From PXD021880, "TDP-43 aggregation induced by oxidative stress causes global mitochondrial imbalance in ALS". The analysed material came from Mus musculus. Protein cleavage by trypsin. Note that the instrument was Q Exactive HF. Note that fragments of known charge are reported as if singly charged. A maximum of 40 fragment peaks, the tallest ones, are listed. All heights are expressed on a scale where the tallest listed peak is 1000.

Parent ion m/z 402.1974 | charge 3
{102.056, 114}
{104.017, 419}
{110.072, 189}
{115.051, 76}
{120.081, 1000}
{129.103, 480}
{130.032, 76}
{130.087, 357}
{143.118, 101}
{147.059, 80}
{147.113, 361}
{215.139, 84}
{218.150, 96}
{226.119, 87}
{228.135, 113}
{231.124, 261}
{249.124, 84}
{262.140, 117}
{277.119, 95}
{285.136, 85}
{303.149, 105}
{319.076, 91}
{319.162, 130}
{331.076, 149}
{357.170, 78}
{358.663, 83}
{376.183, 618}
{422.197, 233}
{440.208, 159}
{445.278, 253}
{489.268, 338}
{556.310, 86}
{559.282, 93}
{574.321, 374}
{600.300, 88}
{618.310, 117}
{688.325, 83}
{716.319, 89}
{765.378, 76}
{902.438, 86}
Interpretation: C[Propionamide]KHFELGGDK - 75%
What each peak is: 102.056 immonium E | 110.072 immonium H | 115.051 internal GG | 120.081 immonium F | 129.103 y1-H2O | 130.087 y1-NH3 | 147.059 a1 | 147.113 y1 | 228.135 internal LGG | 249.124 internal FE-CO | 262.140 y2 | 277.119 internal FE | 285.136 b2-H2O | 303.149 b2 | 319.162 y3 | 358.663 b5++ | 376.183 y4 | 422.197 b3-H2O | 440.208 b3 | 489.268 y5 | 600.300 y6-H2O | 618.310 y6 | 688.325 a5 | 716.319 b5 | 765.378 y7 | 902.438 y8